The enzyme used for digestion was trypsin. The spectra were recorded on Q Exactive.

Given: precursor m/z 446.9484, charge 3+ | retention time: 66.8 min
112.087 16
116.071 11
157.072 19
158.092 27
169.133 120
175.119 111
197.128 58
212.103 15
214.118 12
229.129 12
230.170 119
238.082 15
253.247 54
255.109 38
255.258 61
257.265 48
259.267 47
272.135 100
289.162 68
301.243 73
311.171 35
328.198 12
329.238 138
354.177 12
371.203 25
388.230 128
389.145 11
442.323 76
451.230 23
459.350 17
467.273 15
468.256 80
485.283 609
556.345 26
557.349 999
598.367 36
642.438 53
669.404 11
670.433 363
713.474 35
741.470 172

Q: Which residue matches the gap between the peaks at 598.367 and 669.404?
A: Here the gap is 71.037, a match for alanine (A) with its residue mass of 71.037.

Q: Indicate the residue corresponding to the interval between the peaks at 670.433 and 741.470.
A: A gap of 71.037 fits alanine (A), residue mass 71.037.

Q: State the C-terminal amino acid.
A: Arginine (R).

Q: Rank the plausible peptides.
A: (tmt)-VLDLAIPVNR [very strong]

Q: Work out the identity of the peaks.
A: imm(R-NH3) 112.087 | y1-NH3 158.092 | internal PV-CO 169.133 | y1 175.119 | internal PV 197.128 | internal VN 214.118 | intact tag 230.170 | y2-NH3 272.135 | y2 289.162 | a1 301.243 | internal PVN 311.171 | b1 329.238 | y3-NH3 371.203 | y3 388.230 | b2 442.323 | y4-H2O 467.273 | y4-NH3 468.256 | y4 485.283 | b3 557.349 | y5 598.367 | a4 642.438 | y6 669.404 | b4 670.433 | a5 713.474 | b5 741.470

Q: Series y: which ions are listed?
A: y1, y2, y3, y4, y5 and y6.

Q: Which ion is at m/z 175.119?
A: The ion y1 gives the peak at m/z 175.119; it corresponds to the last residue (R), charge 1+.

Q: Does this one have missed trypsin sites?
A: Missed sites: 0.